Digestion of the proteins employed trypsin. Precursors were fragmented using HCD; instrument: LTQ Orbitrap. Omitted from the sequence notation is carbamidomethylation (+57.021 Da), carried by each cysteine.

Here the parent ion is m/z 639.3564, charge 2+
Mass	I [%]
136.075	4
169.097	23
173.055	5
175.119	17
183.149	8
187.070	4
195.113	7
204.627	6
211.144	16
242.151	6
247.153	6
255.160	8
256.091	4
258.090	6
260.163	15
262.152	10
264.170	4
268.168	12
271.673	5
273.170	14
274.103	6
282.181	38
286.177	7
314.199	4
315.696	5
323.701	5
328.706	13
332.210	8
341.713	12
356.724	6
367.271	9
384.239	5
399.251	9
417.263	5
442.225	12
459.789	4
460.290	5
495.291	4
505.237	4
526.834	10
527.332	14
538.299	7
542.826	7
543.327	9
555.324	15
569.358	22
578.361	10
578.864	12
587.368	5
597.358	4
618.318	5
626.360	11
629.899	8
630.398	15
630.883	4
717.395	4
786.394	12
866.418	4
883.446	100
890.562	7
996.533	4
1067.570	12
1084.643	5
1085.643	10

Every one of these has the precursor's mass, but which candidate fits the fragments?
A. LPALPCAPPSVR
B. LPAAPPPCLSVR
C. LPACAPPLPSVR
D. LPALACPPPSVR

Option: A; peptide: LPALPCAPPSVR.

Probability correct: 0.99
What each peak is:
ion	m/z
y8	883.446
b3	282.181
y1	175.119
b2	211.144
y5	555.324
y7	786.394
y8(2+)	442.225
y10	1067.570
y6	626.360
a2	183.149
y5-NH3	538.299
y9	996.533
b3-H2O	264.170
y8-NH3	866.418